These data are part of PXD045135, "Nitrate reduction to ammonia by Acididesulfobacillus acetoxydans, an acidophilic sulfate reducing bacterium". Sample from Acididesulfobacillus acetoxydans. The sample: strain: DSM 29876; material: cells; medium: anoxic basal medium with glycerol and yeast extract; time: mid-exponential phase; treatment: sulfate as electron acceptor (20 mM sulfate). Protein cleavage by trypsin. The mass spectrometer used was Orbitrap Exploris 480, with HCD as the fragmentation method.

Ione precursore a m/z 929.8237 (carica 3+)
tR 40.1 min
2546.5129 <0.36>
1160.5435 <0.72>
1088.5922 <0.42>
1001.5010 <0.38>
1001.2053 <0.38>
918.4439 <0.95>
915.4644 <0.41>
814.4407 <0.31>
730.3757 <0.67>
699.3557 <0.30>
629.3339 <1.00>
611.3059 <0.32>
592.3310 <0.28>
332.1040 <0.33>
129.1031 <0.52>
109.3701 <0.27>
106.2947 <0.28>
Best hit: FKLTDQQIGGLEALINQGMTPQDAAK
Conf.: tentative, 60%
Next best: none in contention
Peak assignments: 629.3339 is y6, 730.3757 is y7, 918.4439 is y9, 1160.5435 is y11, 1088.5922 is b10, 814.4407 is b15++, 129.1031 is y1-H2O, 611.3059 is y6-H2O, 592.3310 is b11-H2O++